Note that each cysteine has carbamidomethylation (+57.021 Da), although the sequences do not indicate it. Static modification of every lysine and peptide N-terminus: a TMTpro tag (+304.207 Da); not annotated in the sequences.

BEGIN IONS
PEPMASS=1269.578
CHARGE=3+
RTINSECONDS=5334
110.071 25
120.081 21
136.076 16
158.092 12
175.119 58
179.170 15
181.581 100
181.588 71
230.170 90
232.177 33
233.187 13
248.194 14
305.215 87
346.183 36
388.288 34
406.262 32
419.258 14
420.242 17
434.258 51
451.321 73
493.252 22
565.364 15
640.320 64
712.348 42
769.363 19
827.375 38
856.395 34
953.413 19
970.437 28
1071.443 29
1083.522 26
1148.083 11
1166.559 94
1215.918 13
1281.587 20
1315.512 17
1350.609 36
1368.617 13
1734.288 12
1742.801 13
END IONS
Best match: EYDDEDEDKKDS(+79.97)DM(+15.99)LNSEFFGNR - almost certain, 99%
Modified residues: phosphorylation on S12 and oxidation on M14
Elemental formula: C140[13C]21H244N33[15N]6O62PS
Calculated mass: 3805.7124 Da
Share of listed intensity explained: 56%
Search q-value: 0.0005
Source protein: HECT-type E3 ubiquitin transferase (PF3D7_0704600, C0H4K6)
Residues: 3117-3139
Observed mass: 3805.712 Da
Order not fixed by the main ion series: Y2-D3, E5-D6, E7-D8, K9-D11, S12-M14, G21-N22
Marked peaks:
| m/z | ion |
|---|---|
| 120.081 | imm F |
| 136.076 | imm Y |
| 158.092 | y1-NH3+ |
| 175.119 | y1+ |
| 305.215 | tag ion |
| 346.183 | y3+ |
| 406.262 | a1+ |
| 434.258 | b1+ |
| 493.252 | y4+ |
| 640.320 | y5+ |
| 712.348 | b3+ |
| 769.363 | y6+ |
| 827.375 | b4+ |
| 856.395 | y7+ |
| 953.413 | y8-NH3+ |
| 970.437 | y8+ |
| 1071.443 | b6+ |
| 1083.522 | y9+ |
| 1148.083 | b11++ |
| 1166.559 | y10-CH4SO+ |
| 1281.587 | y11-CH4SO+ |
| 1315.512 | b8+ |

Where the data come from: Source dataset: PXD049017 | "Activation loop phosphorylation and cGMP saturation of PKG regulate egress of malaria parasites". Sample origin: Plasmodium falciparum 3D7. Conditions of this sample: strain: 3D7; material: schizonts; treatment: compound 2 for 2 h then washout for 15 min; extract: phosphopeptides (SMOAC TiO2 and Fe-NTA), high pH reversed-phase fraction; tmt mix: PKG-GFP control, pkg T695A and pkg T695E lines (rapamycin treated), 3 biological x 2 technical replicates; fraction: 4. The protease used was trypsin. MS/MS on Orbitrap Eclipse, fragmentation by HCD.